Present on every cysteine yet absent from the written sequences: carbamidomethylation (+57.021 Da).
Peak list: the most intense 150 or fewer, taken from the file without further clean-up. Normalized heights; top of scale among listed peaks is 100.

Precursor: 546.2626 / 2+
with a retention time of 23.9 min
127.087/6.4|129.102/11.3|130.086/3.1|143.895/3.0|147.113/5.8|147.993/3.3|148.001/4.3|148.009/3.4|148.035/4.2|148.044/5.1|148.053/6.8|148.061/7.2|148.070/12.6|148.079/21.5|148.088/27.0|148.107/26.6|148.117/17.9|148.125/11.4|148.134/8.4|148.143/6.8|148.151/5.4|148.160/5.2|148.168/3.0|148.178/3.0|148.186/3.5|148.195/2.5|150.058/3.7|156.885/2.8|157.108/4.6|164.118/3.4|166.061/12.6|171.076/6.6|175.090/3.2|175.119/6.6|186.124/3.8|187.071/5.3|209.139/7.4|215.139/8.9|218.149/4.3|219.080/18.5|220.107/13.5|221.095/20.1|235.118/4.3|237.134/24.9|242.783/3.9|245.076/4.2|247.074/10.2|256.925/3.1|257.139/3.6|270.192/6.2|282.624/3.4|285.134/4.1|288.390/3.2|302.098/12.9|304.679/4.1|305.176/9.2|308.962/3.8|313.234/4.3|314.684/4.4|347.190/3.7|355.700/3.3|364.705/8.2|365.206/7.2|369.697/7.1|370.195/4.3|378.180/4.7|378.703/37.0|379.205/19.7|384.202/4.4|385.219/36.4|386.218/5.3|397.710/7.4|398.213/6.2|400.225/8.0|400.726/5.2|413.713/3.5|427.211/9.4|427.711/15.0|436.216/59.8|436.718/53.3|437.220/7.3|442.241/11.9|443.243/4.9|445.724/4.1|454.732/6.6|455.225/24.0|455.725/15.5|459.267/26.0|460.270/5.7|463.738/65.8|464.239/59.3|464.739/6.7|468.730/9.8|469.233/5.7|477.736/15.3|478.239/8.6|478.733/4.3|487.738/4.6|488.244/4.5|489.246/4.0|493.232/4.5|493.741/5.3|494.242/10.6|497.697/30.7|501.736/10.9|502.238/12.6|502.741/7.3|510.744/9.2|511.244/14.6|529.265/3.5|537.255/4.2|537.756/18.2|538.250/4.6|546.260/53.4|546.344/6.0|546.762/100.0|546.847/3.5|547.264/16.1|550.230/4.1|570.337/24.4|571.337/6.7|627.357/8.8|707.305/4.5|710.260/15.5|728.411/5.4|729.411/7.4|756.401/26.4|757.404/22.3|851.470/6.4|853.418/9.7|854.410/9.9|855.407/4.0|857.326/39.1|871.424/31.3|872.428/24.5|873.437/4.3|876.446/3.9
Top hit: RLDGKGEDMA
Confidence: 0.99
Elemental formula: C43H74N14O17S; Calculated mass: 1090.5077 Da; Precursor mass error: +2.7 ppm; Explained intensity: 34%; Cleavages seen: 8 of 9; Precursor neutral mass: 1090.511 Da
What each peak is: y2 at 221.10, b2 at 270.19, internal GED at 302.10, b6-H2O(2+) at 305.18, b7-H2O(2+) at 369.70, b7-H2O(2+)+i at 370.20, b7(2+) at 378.70, b7(2+)+i at 379.21, b3 at 385.22, b3+i at 386.22, b8-H2O(2+) at 427.21, b8(2+) at 436.22, b8(2+)+i at 436.72, b8(2+)+2i at 437.22, b4 at 442.24, b4+i at 443.24, b9(2+) at 501.74, b9(2+)+i at 502.24, b9(2+)+2i at 502.74, p-H2O(2+) at 537.26, p(2+) at 546.26, b5 at 570.34, b5+i at 571.34, b6 at 627.36, y7 at 707.31, b7 at 756.40, b7+i at 757.40, b8-H2O at 853.42, b8 at 871.42, b8+i at 872.43, b8+2i at 873.44

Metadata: The protease used was trypsin. Mass spectrometer: Orbitrap Fusion.